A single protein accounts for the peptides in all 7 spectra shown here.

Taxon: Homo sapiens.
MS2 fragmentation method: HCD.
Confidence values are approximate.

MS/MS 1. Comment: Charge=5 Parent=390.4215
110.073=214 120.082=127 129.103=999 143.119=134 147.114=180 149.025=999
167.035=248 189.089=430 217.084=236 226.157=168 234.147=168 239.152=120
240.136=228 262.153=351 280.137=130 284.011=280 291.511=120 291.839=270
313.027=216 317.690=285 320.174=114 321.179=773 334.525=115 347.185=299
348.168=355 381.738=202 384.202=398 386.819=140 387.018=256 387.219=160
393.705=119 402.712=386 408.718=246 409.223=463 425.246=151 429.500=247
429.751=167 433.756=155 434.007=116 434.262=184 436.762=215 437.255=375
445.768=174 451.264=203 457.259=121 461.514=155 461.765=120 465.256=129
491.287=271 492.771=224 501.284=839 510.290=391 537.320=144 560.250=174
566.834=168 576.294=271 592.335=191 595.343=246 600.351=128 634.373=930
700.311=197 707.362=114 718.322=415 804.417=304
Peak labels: y2 (262.15), y3 (409.22), y4 (537.32), y5 (634.37), y5^2 (317.69), y6^2 (381.74), y7^2 (445.77), y8^2 (510.29), y9^2 (566.83), y10^2 (595.34), b2 (217.08), b8^2 (408.72), b9^2 (465.26), y7-H2O^2 (436.76), y7-NH3^2 (437.26), y8-H2O^2 (501.28), a2 (189.09), parent-H2O^5 (386.82), parent-NH3^5 (387.02), immonium F (120.08), parent-NH3^5 isotope (387.22)
Match: SEKGKQTGLEQKPKFSR (confidence 99%)

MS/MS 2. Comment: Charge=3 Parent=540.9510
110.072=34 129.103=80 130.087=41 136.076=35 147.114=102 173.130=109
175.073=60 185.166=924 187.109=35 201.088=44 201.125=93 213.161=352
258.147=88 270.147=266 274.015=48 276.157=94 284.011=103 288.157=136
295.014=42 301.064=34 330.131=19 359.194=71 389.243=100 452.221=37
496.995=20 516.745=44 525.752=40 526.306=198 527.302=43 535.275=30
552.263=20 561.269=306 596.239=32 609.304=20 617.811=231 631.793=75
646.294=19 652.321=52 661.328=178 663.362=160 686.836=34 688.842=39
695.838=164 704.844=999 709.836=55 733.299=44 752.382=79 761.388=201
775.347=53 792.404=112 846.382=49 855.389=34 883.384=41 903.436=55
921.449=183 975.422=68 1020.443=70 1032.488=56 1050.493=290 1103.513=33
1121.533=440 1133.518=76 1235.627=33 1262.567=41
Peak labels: y1 (147.11), y2 (276.16), y3 (389.24), y4 (526.31), y5 (663.36), y6 (792.40), y7 (921.45), y8 (1050.49), y8^2 (525.75), y9 (1121.53), y9^2 (561.27), y10^2 (617.81), y11^2 (661.33), y12^2 (704.84), y13^2 (761.39), b2 (213.16), y1-H2O (129.10), y1-NH3 (130.09), y2-H2O (258.15), y7-H2O (903.44), y7-H2O^2 (452.22), y8-H2O (1032.49), y8-H2O^2 (516.75), y9-H2O (1103.51), y9-H2O^2 (552.26), y10-NH3^2 (609.30), y11-H2O^2 (652.32), y12-H2O^2 (695.84), y13-H2O^2 (752.38), a2 (185.17), parent-NH3^3 (535.28), int LS-CO (173.13), int SS (175.07), int AE (201.09), int LS (201.13), int LSS-H2O (270.15), int LSS (288.16), int AEE (330.13), int SSIA (359.19), immonium H (110.07)
Match: VLSSIAEEEHHLEK (confidence 99%)

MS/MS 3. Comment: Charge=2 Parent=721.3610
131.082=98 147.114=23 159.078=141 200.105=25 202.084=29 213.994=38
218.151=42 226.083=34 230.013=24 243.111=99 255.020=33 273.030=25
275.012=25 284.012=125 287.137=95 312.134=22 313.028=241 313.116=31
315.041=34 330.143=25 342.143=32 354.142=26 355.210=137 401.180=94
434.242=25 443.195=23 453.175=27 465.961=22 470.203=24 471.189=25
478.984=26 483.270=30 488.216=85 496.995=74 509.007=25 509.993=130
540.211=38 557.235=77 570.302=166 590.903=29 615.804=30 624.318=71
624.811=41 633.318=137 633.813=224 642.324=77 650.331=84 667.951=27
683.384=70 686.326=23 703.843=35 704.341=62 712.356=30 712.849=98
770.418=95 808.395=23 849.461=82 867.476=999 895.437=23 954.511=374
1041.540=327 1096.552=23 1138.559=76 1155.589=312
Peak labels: y1 (147.11), y2 (218.15), y3 (355.21), y4 (483.27), y5 (570.30), y6 (683.38), y7 (770.42), y8 (867.48), y8^2 (434.24), y9 (954.51), y10 (1041.54), y11 (1155.59), y12^2 (642.32), b2 (159.08), b3 (287.14), b4 (401.18), b5 (488.22), y8-H2O (849.46), y11-NH3 (1138.56), y12-H2O^2 (633.32), y12-NH3^2 (633.81), b5-H2O (470.20), b5-NH3 (471.19), b6-H2O (557.24), a2 (131.08), parent-H2O^2 (712.36), parent-NH3^2 (712.85), int AQ (200.11), int NS (202.08), int QN (243.11), int QNS-H2O (312.13), int QNS (330.14), int PSLSQH (650.33)
Match: SAQNSSPSLSQHAK (confidence 99%)

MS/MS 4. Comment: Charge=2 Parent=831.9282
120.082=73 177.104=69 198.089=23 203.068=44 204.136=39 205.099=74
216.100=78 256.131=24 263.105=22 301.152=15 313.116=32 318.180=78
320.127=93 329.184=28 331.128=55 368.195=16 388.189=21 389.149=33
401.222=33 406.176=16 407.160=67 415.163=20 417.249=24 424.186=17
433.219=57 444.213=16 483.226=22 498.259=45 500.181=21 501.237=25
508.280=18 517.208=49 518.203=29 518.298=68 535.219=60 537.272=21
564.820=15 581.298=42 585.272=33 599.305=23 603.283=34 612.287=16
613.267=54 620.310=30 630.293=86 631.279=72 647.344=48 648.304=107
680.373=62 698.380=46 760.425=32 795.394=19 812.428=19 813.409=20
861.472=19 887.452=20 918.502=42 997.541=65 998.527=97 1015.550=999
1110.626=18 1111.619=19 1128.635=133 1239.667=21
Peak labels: y2 (204.14), y3 (318.18), y4 (417.25), y5 (518.30), y6 (647.34), y7 (760.43), y8 (861.47), y9 (918.50), y10 (1015.55), y10^2 (508.28), y11 (1128.64), y11^2 (564.82), b2 (205.10), b3 (320.13), b4 (407.16), b5 (535.22), b6 (648.30), y3-NH3 (301.15), y10-H2O (997.54), y10-NH3 (998.53), y11-H2O (1110.63), y12-NH3 (1239.67), b4-H2O (389.15), b5-H2O (517.21), b6-H2O (630.29), b6-NH3 (631.28), a2 (177.10), a6 (620.31), int SQ-H2O (198.09), int DS (203.07), int SQ (216.10), int PGT (256.13), int FD (263.11), int DSQ-H2O (313.12), int SQL (329.18), int DSQ (331.13), int DSQL (444.21), int PGTLE (498.26), int PGTLET (599.31), immonium F (120.08), y11-H2O isotope (1111.62)
Match: GFDSQLPGTLETVNGK (confidence 99%)

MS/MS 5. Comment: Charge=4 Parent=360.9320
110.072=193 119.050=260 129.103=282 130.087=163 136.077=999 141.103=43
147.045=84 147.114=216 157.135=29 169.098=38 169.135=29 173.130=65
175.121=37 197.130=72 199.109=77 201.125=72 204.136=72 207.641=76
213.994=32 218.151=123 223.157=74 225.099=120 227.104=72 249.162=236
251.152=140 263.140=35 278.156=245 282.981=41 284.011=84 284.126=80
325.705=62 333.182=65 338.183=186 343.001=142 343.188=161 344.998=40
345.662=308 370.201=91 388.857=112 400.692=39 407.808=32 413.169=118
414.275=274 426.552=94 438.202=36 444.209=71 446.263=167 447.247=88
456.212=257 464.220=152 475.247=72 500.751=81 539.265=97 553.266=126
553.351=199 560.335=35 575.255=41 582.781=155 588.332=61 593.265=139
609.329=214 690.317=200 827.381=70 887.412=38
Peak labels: y1 (147.11), y2 (278.16), y4 (464.22), y5 (593.27), y6 (690.32), y6^2 (345.66), y7 (827.38), y9^2 (539.27), y10^2 (582.78), y10^3 (388.86), y11^3 (426.55), y1-H2O (129.10), y1-NH3 (130.09), y5-H2O (575.26), a2 (249.16), int LS-CO (173.13), int PE-CO (199.11), int LS (201.13), int HL-CO (223.16), int SH (225.10), int PE (227.10), int HL (251.15), int PEG (284.13), int LSH (338.18), int PEGE (413.17), int SHLH (475.25), immonium H (110.07), immonium Y (136.08)
Match: YLSHLHPEGEMK (confidence 99%)

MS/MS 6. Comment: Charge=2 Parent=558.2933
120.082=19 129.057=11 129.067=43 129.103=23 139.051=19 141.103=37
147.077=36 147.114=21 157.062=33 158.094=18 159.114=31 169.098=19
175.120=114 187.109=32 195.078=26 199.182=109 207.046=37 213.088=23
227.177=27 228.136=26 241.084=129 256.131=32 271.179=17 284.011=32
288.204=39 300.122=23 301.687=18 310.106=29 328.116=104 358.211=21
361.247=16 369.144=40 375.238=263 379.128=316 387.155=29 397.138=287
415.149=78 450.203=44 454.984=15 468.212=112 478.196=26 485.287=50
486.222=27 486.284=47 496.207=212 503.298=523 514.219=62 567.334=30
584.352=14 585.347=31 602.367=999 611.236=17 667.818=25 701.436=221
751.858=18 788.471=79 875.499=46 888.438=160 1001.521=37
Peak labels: y1 (175.12), y2 (288.20), y3 (375.24), y4 (503.30), y5 (602.37), y5^2 (301.69), y6 (701.44), y7 (788.47), y8 (875.50), b2 (241.08), b3 (328.12), b4 (415.15), b5 (514.22), y1-NH3 (158.09), y2-NH3 (271.18), y3-NH3 (358.21), y4-H2O (485.29), y5-H2O (584.35), b3-H2O (310.11), b4-H2O (397.14), b5-H2O (496.21), a2 (213.09), a3 (300.12), a4 (387.16), a5 (486.22), int SV-CO (159.11), int SV-H2O (169.10), int SV (187.11), int VQ (228.14)
Match: [Gln->pyro-Glu]-QESSVVQSLR (confidence 99%)

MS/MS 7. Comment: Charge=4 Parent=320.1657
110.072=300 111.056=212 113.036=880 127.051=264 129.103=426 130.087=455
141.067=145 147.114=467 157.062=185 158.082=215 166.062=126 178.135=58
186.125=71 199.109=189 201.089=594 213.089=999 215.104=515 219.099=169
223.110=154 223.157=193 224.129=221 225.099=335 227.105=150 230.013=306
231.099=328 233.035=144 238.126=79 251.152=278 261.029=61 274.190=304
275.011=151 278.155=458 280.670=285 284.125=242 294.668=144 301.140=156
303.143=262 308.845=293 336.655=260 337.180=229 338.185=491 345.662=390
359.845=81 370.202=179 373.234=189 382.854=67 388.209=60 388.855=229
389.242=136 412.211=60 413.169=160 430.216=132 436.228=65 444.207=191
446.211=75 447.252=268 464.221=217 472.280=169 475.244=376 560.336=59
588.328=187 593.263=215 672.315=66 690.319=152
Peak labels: y1 (147.11), y2 (278.16), y4 (464.22), y5 (593.26), y6 (690.32), y6^2 (345.66), y9^3 (359.85), y10^3 (388.86), b3 (338.19), b5 (588.33), b5^2 (294.67), b8^2 (436.23), y1-H2O (129.10), y1-NH3 (130.09), y4-H2O (446.21), y6-H2O^2 (336.66), a5 (560.34), int PEG (284.13), int HLH (388.21), int PEGE (413.17), int SHLH (475.24), immonium H (110.07)
Match: LSHLHPEGEMK (confidence 98%)

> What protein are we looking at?
Synaptotagmin-16 (SYT16, Q17RD7).

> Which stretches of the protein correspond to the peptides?
SAQNSSPSLSQHAK (101-114), VLSSIAEEEHHLEK (136-149), GFDSQLPGTLETVNGK (157-172), SEKGKQTGLEQKPKFSR (213-229), QESSVVQSLR (288-297), YLSHLHPEGEMK (455-466), LSHLHPEGEMK (456-466).

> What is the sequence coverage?
Sequence coverage is 13% (83 of 645 residues).